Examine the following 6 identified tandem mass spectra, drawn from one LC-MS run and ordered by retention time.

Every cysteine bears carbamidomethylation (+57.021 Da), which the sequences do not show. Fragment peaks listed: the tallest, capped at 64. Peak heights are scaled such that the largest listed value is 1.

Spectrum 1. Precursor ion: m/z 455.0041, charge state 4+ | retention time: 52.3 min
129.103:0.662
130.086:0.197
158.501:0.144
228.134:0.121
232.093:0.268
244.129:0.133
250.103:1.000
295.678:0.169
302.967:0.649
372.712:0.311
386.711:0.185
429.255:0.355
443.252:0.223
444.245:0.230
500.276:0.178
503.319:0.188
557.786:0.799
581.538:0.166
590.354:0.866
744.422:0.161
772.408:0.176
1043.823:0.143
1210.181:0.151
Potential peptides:
  MRKENIINDLSDKLK: 90%
Explained intensity: 54%
Protein match: RB1-inducible coiled-coil protein 1 (RB1CC1, Q8TDY2)
Neutral mass: 1815.987 Da
Fragment ions: 129.103 y1-H2O | 130.086 y1-NH3 | 295.678 y5^2 | 386.711 b6^2 | 443.252 b7^2 | 444.245 internal LSDK | 500.276 b8^2 | 503.319 y4 | 557.786 b9^2 | 590.354 y5 | 744.422 a6 | 772.408 b6

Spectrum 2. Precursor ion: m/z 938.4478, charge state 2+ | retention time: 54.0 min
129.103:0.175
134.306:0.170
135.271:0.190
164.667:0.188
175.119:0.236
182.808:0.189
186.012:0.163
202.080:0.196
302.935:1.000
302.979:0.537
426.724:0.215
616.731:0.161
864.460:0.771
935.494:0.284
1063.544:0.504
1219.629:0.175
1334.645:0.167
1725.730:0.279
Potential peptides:
  SNNPEDGVQAPSSTAVFR: 90%
Explained intensity: 42%
Protein match: Tetratricopeptide repeat protein 28 (TTC28, Q96AY4)
Neutral mass: 1874.881 Da
Fragment ions: 175.119 y1 | 202.080 b2 | 864.460 y8 | 935.494 y9 | 1063.544 y10 | 1219.629 y12 | 1334.645 y13

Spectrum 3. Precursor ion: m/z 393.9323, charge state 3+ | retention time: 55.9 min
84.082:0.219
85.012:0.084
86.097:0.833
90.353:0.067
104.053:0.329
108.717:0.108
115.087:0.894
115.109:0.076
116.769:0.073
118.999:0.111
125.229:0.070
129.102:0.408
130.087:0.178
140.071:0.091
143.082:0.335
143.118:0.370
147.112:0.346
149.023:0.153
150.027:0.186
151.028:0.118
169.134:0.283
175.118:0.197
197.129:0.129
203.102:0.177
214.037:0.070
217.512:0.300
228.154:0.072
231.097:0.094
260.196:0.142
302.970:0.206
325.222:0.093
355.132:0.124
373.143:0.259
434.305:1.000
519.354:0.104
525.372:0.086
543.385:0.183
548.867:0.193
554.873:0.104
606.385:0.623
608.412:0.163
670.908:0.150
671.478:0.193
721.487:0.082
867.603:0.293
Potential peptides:
  AAGLPVKGIILK: 99%
Explained intensity: 57%
Protein match: Major centromere autoantigen B (CENPB, P07199)
Neutral mass: 1178.775 Da
Fragment ions: 84.082 Imm-K-NH3 | 86.097 Imm-L/I | 115.087 a2 | 129.102 y1-H2O | 130.087 y1-NH3 | 143.082 b2 | 147.112 y1 | 169.134 internal PV-CO | 197.129 internal PV | 260.196 y2 | 325.222 internal PVK | 434.305 y8^2 | 519.354 y10^2 | 543.385 y5 | 554.873 y11^2 | 608.412 internal PVKGII | 671.478 y6 | 867.603 y8

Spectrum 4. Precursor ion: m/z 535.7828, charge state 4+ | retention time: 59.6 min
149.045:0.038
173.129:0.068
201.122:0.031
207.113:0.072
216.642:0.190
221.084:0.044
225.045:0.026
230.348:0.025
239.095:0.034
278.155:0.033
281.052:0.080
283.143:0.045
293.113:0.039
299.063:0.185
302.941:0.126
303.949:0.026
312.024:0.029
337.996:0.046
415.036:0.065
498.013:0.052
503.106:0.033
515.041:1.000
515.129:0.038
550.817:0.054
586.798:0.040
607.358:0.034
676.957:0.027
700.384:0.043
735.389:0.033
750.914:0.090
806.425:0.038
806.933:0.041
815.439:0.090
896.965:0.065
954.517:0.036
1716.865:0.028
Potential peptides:
  LSFYETGEIPRKNLDVMK: 90%
Explained intensity: 20%
Protein match: Nucleolar protein 56 (NOP56, O00567)
Neutral mass: 2139.102 Da
Fragment ions: 173.129 a2 | 201.122 b2 | 278.155 y2 | 550.817 y9^2 | 607.358 y10^2 | 700.384 y12^2 | 750.914 y13^2 | 806.425 y14-H2O^2 | 806.933 y14-NH3^2 | 815.439 y14^2 | 896.965 y15^2

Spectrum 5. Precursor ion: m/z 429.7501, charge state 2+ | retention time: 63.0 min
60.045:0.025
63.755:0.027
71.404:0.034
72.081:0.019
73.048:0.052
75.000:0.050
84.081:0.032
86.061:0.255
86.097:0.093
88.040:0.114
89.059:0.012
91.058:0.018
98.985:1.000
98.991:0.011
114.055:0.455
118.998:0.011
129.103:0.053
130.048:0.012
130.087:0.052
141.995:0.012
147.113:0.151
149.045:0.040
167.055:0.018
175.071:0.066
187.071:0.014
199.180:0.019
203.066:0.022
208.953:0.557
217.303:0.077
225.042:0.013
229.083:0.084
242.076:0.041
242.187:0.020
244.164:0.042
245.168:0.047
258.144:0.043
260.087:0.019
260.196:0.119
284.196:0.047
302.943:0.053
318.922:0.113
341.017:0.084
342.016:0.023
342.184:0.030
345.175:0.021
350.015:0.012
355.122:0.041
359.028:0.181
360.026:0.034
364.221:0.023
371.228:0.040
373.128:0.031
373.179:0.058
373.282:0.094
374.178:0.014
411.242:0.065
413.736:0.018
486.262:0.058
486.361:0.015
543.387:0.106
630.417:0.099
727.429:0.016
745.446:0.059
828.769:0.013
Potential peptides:
  (+42.01)-ADSGLLLK: 99%
Explained intensity: 41%
Protein match: Polynucleotide 5'-hydroxyl-kinase NOL9 (NOL9, Q5SY16)
Neutral mass: 857.486 Da
Fragment ions: 60.045 Imm-S | 84.081 Imm-K-NH3 | 86.061 a1 | 86.097 Imm-L/I | 88.040 Imm-D | 114.055 b1 | 129.103 y1-H2O | 130.087 y1-NH3 | 147.113 y1 | 229.083 b2 | 242.076 internal DSG-H2O | 242.187 y2-H2O | 258.144 internal SGL | 260.087 internal DSG | 260.196 y2 | 284.196 internal GLL | 355.122 b4-H2O | 364.221 y7-H2O^2 | 371.228 internal SGLL | 373.282 y3 | 486.361 y4 | 543.387 y5 | 630.417 y6 | 727.429 y7-H2O | 745.446 y7

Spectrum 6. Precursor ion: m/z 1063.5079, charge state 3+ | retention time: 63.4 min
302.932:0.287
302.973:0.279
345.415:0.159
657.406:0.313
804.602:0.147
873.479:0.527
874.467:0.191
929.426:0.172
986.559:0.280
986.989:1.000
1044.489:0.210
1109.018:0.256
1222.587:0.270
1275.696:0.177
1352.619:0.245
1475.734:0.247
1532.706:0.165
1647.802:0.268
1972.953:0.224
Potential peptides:
  GINSNSTANLEDPEVGDAESMAISEPIKGSR: 90%
Explained intensity: 70%
Protein match: Paraneoplastic antigen-like protein 8A (PNMA8A, Q86V59)
Neutral mass: 3187.502 Da
Fragment ions: 657.406 y6 | 873.479 y8 | 986.559 y9 | 986.989 y19^2 | 1044.489 y20^2 | 1109.018 y21^2 | 1222.587 y23^2 | 1275.696 y12 | 1475.734 y14 | 1647.802 y16 | 1972.953 y19

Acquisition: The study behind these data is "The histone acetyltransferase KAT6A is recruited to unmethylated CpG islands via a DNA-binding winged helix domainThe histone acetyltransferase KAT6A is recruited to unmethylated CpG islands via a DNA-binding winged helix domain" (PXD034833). Species of origin: Homo sapiens. Experimental condition: strain: HEK293; material: cells; extract: FLAG immunoprecipitation. Proteins were proteolysed with trypsin. Mass spectrometer: Q Exactive HF. Fragmentation method: HCD.